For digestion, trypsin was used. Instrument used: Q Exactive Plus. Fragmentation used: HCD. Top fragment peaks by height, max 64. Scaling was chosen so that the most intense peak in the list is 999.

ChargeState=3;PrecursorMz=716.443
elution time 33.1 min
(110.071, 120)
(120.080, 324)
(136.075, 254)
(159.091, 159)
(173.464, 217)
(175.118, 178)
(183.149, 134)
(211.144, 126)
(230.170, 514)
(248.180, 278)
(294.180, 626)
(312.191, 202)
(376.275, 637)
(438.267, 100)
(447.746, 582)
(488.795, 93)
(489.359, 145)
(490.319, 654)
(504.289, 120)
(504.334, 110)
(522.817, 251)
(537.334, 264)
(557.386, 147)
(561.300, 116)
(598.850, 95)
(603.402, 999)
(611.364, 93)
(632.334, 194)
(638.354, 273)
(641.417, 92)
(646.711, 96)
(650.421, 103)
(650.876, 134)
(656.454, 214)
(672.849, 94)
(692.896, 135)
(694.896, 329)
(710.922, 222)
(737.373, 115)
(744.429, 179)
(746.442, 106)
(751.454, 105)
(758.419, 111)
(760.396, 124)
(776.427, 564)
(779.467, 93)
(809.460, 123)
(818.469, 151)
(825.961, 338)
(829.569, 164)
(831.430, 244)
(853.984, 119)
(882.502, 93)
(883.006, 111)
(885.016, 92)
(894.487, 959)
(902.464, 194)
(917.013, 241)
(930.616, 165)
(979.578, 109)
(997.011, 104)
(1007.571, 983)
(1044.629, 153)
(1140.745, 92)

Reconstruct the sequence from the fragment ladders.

Neutral mass 2146.307 Da (precursor m/z 716.443, 3+).

y series, C-terminal residue first, counted from water plus a proton (19.018):
y1 376.275: +357.257 = K(+229.16)
y2 490.319: +114.044 = N
y3 603.402: +113.083 = L/I
y5 829.569: +226.167 = perhaps L/I + L/I
y6 930.616: +101.047 = T
y8 1140.745: +210.129 = a gap that may be L/I + P (this step gives no order)
Final y -> MH+: 1006.57 = an unread stretch

b series from the N-terminal end, starting value H+ (1.007):
b2 438.267: +437.260 = a gap that may be A + H, after taking off the terminal +229.16 (this step gives no order)
b3 537.334: +99.067 = V
b4 650.421: +113.087 = L/I
b5 779.467: +129.046 = E
b6 894.487: +115.020 = D
b7 1007.571: +113.084 = L/I

Together the steps give [437.260]VLEDL[210.129]T[226.167]LNK[TMT6plex], with each open stretch written as its mass. Leu and Ile weigh the same, so both are written L.

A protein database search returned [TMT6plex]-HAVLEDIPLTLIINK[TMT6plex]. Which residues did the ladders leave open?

[TMT6plex]-HA weighs 437.259, for the gap of 437.260.
PL weighs 210.137, for the gap of 210.129.
LI weighs 226.168, for the gap of 226.167.
Its calculated mass is 2146.313 Da, and the precursor gives 2146.307.

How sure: 99%
Explained peaks: 110.071 immonium H, 183.149 internal IP-CO, 211.144 internal IP, 230.170 intact tag, 294.180 internal PLT-H2O, 312.191 internal PLT, 376.275 y1, 438.267 b2, 447.746 b6++, 490.319 y2, 504.289 b7++, 537.334 b3, 603.402 y3, 650.421 b4, 650.876 b10-H2O++, 779.467 b5, 829.569 y5, 894.487 b6, 930.616 y6, 979.578 a7, 1007.571 b7, 1140.745 y8